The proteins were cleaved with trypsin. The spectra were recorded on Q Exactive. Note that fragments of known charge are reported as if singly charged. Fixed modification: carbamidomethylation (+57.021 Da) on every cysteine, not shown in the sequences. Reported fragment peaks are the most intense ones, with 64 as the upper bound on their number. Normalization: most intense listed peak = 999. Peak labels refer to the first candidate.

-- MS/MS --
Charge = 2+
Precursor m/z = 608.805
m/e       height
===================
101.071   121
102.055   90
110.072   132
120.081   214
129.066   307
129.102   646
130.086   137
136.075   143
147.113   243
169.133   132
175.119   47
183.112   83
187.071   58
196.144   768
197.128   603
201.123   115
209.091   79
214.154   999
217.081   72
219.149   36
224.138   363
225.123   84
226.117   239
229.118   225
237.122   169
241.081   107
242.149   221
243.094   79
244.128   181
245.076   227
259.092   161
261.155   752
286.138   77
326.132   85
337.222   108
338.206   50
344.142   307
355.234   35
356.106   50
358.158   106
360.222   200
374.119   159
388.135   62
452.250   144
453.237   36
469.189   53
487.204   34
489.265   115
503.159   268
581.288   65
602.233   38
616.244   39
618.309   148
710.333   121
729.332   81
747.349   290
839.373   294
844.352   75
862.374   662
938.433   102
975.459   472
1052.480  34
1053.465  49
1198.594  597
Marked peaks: y(1) = 147.113 | y(2) = 261.155 | y(3) = 360.222 | y(4) = 489.265 | y(5) = 618.309 | y(6) = 747.349 | y(7) = 862.374 | y(8) = 975.459 | b(2) = 242.149 | b(3) = 355.234 | y(1)-H2O = 129.102 | y(1)-NH3 = 130.086 | y(2)-NH3 = 244.128 | y(6)-H2O = 729.332 | b(2)-H2O = 224.138 | b(2)-NH3 = 225.123 | b(3)-H2O = 337.222 | b(3)-NH3 = 338.206 | b(4)-H2O = 452.250 | b(4)-NH3 = 453.237 | b(5)-H2O = 581.288 | b(6)-H2O = 710.333 | b(7)-H2O = 839.373 | b(9)-H2O = 1052.480 | b(9)-NH3 = 1053.465 | a(1) = 101.071 | a(2) = 214.154 | int. ID-CO = 201.123 | int. DE-CO = 217.081 | int. ID = 229.118 | int. EE-H2O = 241.081 | int. DE = 245.076 | int. EE = 259.092 | int. DEE-H2O = 356.106 | int. IDE = 358.158 | int. DEE = 374.119 | int. EEE = 388.135 | int. IDEE = 487.204 | int. DEEE = 503.159 | imm. E = 102.055
First choice: QIIDEEEVNK
Estimated probability: 0.99
Mods: none | Theoretical neutral mass: 1215.5983 Da | Explained intensity: 65% | Bond coverage: 8 of 9 | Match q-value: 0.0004 | Precursor neutral mass: 1215.595 Da | Order not fixed by the main ion series: Q1-I2